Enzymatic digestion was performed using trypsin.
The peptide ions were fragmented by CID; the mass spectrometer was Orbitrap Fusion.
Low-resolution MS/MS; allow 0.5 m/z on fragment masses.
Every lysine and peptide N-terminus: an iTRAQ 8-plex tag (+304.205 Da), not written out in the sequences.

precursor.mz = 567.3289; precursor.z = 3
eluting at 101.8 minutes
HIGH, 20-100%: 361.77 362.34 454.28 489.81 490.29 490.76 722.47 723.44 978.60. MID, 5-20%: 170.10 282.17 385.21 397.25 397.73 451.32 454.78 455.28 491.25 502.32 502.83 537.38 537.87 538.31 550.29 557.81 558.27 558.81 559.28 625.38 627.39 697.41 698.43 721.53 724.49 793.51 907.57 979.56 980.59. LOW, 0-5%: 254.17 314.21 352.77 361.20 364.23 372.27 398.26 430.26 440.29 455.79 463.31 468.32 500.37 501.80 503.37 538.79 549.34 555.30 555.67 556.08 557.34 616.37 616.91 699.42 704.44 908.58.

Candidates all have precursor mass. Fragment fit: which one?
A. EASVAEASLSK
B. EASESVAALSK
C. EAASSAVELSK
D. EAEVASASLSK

Answer: B

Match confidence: almost certain
Matched peaks: y4^2 = 361.77 | y5^2 = 397.73 | y1 = 451.32 | b6^2 = 454.28 | b7^2 = 489.81 | y2 = 538.31 | y4-H2O = 704.44 | y4 = 722.47 | y4 13C = 723.44 | y5 = 793.51 | b6 = 907.57 | b6 13C = 908.58 | b7 = 978.60